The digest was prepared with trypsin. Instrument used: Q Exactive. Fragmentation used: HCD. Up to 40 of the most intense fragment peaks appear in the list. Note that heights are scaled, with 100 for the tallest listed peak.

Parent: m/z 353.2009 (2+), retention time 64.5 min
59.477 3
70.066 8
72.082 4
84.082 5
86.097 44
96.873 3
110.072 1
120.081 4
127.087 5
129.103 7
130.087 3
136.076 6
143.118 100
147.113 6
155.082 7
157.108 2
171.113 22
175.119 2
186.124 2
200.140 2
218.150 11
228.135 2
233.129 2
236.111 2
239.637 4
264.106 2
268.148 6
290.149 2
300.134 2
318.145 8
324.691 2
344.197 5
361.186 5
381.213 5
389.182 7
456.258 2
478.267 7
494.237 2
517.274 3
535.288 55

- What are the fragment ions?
  147.113 y1; 218.150 y2; 381.213 y3; 478.267 y4; 239.637 y4(2+); 535.288 y5; 268.148 y5(2+); 324.691 y6(2+); 171.113 b2; 228.135 b3; 129.103 y1-H2O; 130.087 y1-NH3; 143.118 a2; 200.140 a3; 344.197 parent-H2O(2+); 127.087 int GP-CO; 155.082 int GP; 318.145 int GPY; 389.182 int GPYA; 70.066 imm P; 84.082 imm K-NH3; 86.097 imm L/I; 136.076 imm Y

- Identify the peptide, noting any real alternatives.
  - GLGPYAK, firm

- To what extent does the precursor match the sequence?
  Computed m/z 353.2001, giving +2.2 ppm error.

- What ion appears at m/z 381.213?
  The ion at m/z 381.213 is y3, corresponding to the last 3 residues (YAK), charge 1+.